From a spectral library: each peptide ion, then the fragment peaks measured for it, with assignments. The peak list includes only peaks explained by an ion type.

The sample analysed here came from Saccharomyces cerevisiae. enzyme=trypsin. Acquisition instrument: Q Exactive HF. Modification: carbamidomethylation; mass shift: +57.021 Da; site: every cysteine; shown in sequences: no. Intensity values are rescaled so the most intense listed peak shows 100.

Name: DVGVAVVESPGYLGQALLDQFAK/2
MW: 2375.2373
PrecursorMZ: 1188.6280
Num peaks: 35
171.1126 21 internal VA
187.1079 38 a2
199.1447 6 internal VV
200.1391 11 y2-H2O
215.1024 43 b2
218.1498 11 y2
228.1344 46 internal GVA
244.0929 21 internal DQ
256.1652 22 internal VGV
272.1239 70 b3
318.1447 26 internal PGY
327.2017 53 internal VGVA
353.1808 7 b4-H2O
365.2177 19 y3
371.1927 56 b4
391.1598 10 internal DQF
414.2340 29 a5
424.2177 21 b5-H2O
431.2266 7 internal PGYL
442.2295 100 b5
476.2499 23 y4-NH3
493.2761 28 y4
513.3030 9 a6
523.2880 11 b6-H2O
541.2976 56 b6
608.3027 27 y5
616.3075 23 internal PGYLGQ
721.3856 34 y6
834.4683 23 y7
905.5085 37 y8
1090.5922 42 y10
1203.6700 27 y11
1423.7465 7 y13
1520.8103 43 y14
1607.8347 21 y15
Conf.: confident

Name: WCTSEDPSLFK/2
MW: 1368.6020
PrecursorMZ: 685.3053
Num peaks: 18
102.0553 9 immonium E
120.0808 31 immonium F
129.1022 28 y1-H2O
147.1127 19 y1
159.0915 100 immonium W
276.1696 3 y2-H2O
280.1648 19 internal PSL-H2O
294.1809 28 y2
298.1751 15 internal PSL
319.1216 5 a2
347.1176 3 b2
407.2646 5 y3
433.1568 4 internal TSED
445.2449 8 internal PSLF
494.2961 8 y4
591.3489 50 y5
706.3732 3 y6
1023.5065 3 y9
Conf.: confident

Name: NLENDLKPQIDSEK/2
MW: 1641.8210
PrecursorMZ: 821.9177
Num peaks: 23
129.1023 28 y1-H2O
147.1128 16 y1
200.1393 71 a2
226.1182 36 internal PQ
230.0770 4 internal ND
242.1493 10 internal QI
258.1443 11 y2-H2O
339.2019 12 internal PQI
357.1768 17 b3
363.1873 17 y3
454.2292 22 b8-NH3²⁺
472.2017 3 internal LEND
478.2128 19 y4
569.2172 3 b5-NH3
586.2452 4 b5
591.2982 18 y5
670.3046 4 internal PQIDSE
798.3999 13 y7-H2O
816.4092 100 y7
944.5061 15 y8
1057.5872 10 y9
1172.6173 3 y10
1286.6611 3 y11
Conf.: confident

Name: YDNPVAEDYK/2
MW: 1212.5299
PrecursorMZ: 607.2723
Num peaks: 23
84.0813 18 immonium K-NH3
129.1023 27 y1-H2O
136.0756 100 immonium Y
147.1127 27 y1
251.1024 19 a2
268.1649 6 internal PVA
279.0974 14 b2
292.1651 3 y2-H2O
310.1756 31 y2
316.1134 10 internal AED
376.1125 2 b3-NH3
393.1400 3 b3
397.2073 5 internal PVAE
411.2050 2 y7²⁺
425.2018 7 y3
512.2347 11 internal PVAED
536.2342 5 y4-H2O
554.2458 6 y4
589.2646 3 b5
625.2820 15 y5
724.3483 3 y6
803.3893 1 y7-H2O
821.4058 9 y7
Conf.: confident